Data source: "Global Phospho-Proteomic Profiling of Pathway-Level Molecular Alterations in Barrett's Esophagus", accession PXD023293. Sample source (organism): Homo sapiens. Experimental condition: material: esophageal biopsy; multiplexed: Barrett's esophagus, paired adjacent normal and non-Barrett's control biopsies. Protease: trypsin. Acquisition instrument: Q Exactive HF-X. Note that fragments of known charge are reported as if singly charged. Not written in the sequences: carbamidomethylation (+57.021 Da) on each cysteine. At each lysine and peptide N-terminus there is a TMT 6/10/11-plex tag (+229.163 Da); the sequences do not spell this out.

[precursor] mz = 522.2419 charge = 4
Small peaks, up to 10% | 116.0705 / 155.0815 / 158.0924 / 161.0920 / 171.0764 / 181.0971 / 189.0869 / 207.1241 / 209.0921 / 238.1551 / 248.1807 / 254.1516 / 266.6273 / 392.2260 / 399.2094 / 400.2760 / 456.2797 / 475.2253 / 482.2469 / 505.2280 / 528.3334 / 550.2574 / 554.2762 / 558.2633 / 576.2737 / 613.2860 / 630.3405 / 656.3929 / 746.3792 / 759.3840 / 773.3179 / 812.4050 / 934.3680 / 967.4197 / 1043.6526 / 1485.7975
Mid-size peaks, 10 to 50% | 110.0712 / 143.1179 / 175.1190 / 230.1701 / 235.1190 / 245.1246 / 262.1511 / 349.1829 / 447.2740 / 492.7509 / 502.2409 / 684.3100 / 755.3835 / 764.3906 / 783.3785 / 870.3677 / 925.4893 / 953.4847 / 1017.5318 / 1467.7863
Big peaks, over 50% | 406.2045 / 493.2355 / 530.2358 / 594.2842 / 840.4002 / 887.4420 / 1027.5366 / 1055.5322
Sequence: ERDEAGPAPPCM(+15.99)MHSR
P(correct): 55%
Alternative assignments: ERDEAGPAPPCMM(+15.99)HSR - 40%
The doubt is over which residue is modified.
Source protein: Tubulointerstitial nephritis antigen-like (TINAGL1, Q9GZM7)
Location: 299-314
Protein's organism: Homo sapiens
Matched peaks (first sequence): 175.1190: y1 +R | 262.1511: y2 +S | 399.2094: y3 +H | 934.3680: y7 | 630.3405: b3 +ERD | 759.3840: b4 +E | 887.4420: b6 +AG | 492.7509: b7++ +P | 1055.5322: b8 +A | 158.0924: y1-NH3 | 245.1246: y2-NH3 | 613.2860: y5-CH4SO | 773.3179: y6-CH4SO | 870.3677: y7-CH4SO | 967.4197: y8-CH4SO | 812.4050: b5-H2O | 1027.5366: a8 | 110.0712: immonium H | 230.1701: tag ion